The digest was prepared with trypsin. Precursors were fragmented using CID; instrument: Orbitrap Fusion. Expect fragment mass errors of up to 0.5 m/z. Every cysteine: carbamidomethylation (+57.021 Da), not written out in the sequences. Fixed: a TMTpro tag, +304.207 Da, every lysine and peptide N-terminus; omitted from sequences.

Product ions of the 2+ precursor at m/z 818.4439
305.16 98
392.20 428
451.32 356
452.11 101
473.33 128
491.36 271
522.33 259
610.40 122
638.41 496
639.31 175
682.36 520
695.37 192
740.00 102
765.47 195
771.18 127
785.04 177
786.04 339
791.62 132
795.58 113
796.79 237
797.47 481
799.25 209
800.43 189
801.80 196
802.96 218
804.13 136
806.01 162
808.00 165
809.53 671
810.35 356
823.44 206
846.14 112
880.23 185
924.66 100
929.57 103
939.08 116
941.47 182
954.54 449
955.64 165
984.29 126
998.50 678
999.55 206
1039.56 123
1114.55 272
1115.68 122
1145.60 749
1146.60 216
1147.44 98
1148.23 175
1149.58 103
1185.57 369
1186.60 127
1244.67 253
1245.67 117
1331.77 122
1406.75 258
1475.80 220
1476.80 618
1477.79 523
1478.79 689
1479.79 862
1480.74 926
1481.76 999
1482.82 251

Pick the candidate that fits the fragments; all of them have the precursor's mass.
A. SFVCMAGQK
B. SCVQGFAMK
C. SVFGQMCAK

Answer: C
For the b and y ions, the match counts are 7 for A, 5 for B and 15 for C.

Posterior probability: 99%
Interpreted peaks: 1145.60 = y7, 998.50 = y6, 809.53 = p-18(2+), 682.36 = y3, 638.41 = b3, 954.54 = b6, 392.20 = b1, 1185.57 = b8, 451.32 = y1, 1114.55 = b7, 491.36 = b2, 522.33 = y2, 1244.67 = y8, 1146.60 = y7 M+1, 999.55 = y6 M+1, 823.44 = b5, 695.37 = b4, 941.47 = y5, 639.31 = b3 M+1, 955.64 = b6 M+1, 473.33 = b2-18, 1186.60 = b8 M+1, 1115.68 = b7 M+1, 610.40 = a3, 1245.67 = y8 M+1